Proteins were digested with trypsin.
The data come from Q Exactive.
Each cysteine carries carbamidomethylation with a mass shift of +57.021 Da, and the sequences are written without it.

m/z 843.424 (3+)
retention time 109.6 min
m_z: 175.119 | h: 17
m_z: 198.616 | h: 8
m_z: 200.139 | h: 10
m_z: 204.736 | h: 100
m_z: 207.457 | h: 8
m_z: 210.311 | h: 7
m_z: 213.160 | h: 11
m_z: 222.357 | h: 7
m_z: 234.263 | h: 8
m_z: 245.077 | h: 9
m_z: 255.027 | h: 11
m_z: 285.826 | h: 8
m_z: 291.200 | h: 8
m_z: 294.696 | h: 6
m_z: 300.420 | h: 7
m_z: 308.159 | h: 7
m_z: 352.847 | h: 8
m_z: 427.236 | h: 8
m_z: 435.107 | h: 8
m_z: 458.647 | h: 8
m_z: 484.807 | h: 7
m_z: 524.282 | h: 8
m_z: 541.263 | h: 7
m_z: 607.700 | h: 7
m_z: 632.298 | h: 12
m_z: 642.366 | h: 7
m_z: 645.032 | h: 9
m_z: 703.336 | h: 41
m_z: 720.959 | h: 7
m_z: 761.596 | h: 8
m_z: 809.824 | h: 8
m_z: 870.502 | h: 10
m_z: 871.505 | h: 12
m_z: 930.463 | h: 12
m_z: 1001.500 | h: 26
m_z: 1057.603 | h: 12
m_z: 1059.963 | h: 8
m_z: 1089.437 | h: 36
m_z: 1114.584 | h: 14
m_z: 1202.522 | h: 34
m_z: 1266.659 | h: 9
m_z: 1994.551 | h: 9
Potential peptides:
1) (+42.01)-MDEIEDKGELLVIANLAEQAER 0.90
PTMs: acetylation on the N-terminus
Calculated monoisotopic mass: 2527.2476 Da
Share of listed intensity explained: 34%
Backbone bonds with an ion: 8 of 21
Precursor neutral mass: 2527.250 Da
Residues whose order the peaks leave open: M1-E9, L11-V12, N15-L16, E18-E21
What each peak is:
ion	m/z
y1	175.119
y5	632.298
y6	703.336
y8	930.463
y9	1001.500
y10	1114.584
b9	1089.437
b10	1202.522